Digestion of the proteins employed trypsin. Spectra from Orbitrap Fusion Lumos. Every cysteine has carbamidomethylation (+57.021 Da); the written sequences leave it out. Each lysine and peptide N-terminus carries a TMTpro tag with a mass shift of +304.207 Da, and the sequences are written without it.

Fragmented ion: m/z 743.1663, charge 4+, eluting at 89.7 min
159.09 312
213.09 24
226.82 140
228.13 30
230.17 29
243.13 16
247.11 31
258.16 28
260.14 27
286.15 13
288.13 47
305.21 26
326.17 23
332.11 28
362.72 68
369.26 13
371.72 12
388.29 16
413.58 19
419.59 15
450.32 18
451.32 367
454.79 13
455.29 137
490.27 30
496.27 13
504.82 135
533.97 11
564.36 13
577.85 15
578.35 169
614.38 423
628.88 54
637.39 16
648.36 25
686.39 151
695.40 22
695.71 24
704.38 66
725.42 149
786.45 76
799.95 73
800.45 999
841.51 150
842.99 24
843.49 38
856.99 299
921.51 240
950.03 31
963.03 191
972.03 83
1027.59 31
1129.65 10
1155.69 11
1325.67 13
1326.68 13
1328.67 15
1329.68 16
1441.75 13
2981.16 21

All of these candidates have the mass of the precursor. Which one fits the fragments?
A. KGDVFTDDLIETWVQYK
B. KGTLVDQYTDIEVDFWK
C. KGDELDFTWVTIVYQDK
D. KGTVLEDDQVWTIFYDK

The answer is KGDVFTDDLIETWVQYK, option A.

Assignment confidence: secure
Fragment ions: 451.32 -> y_1 +K, 614.38 -> y_2 +Y, 371.72 -> y_3++ +Q, 841.51 -> y_4 +V, 1027.59 -> y_5 +W, 799.95 -> y_10++, 369.26 -> b_1++ +K, 455.29 -> b_3++ +GD, 504.82 -> b_4++ +V, 1155.69 -> b_5 +F, 578.35 -> b_5++, 628.88 -> b_6++ +T, 686.39 -> b_7++ +D, 800.45 -> b_9++ +DL, 856.99 -> b_10++ +I, 921.51 -> b_11++ +E, 972.03 -> b_12++ +T, 725.42 -> y_3-NH3, 963.03 -> b_12-H2O++, 228.13 -> internal VQ, 243.13 -> internal IE, 258.16 -> internal WV-CO, 260.14 -> internal TW-CO, 286.15 -> internal WV, 288.13 -> internal TW, 332.11 -> internal TDD, 159.09 -> imm. W, 305.21 -> whole tag